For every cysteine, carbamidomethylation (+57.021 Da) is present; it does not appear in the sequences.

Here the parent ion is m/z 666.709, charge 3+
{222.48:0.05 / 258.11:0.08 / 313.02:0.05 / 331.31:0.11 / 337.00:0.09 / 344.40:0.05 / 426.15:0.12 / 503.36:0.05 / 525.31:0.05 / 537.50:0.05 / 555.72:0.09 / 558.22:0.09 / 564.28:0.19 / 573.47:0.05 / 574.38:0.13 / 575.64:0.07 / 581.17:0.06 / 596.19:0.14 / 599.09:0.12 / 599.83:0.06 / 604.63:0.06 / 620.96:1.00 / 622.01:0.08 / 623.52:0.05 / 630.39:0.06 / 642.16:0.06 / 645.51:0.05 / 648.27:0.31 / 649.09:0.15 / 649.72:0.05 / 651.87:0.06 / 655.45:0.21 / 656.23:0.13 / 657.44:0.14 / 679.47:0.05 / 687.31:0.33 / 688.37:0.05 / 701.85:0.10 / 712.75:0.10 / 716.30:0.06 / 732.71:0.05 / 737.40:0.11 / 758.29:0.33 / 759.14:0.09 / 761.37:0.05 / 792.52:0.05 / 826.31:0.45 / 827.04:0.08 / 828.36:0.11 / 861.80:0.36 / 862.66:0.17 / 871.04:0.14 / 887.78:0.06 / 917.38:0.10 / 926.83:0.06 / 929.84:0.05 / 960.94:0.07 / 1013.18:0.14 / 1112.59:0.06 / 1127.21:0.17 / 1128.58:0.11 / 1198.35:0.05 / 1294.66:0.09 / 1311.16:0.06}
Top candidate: IGLAGLATMGQNLALNIAEK 90%
Chemical formula: C87H152N24O27S | Explained intensity: 54% | Bonds covered: 10 of 19 | Protein's organism: Oryza sativa | Precursor neutral mass: 1997.105 Da | Order not shown by the fragments: I1-L6, T8-M9, G10-Q11, N16-I17, E19-K20
Peak labels: [(574.38, "y5"), (687.31, "y6"), (758.29, "y7"), (701.85, "y13++"), (737.40, "y14++"), (525.31, "b6"), (596.19, "b7"), (828.36, "b9"), (1013.18, "b11"), (1127.21, "b12"), (564.28, "b12++"), (620.96, "b13++"), (712.75, "b15++"), (826.31, "b17++"), (861.80, "b18++"), (258.11, "y2-H2O"), (642.16, "y12-H2O++"), (337.00, "b4-H2O"), (917.38, "b19-H2O++"), (688.37, "y6 13C"), (759.14, "y7 13C")]

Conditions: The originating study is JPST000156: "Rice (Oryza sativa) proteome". Source species: Oryza sativa. Conditions of this sample: material: undifferentiated cultured cells; extract: tryptic digest; fraction: IEF fraction 4. The proteins were cleaved with trypsin. The instrument in this experiment was LTQ Orbitrap. Fragment masses are of low resolution, good to about 0.5 m/z.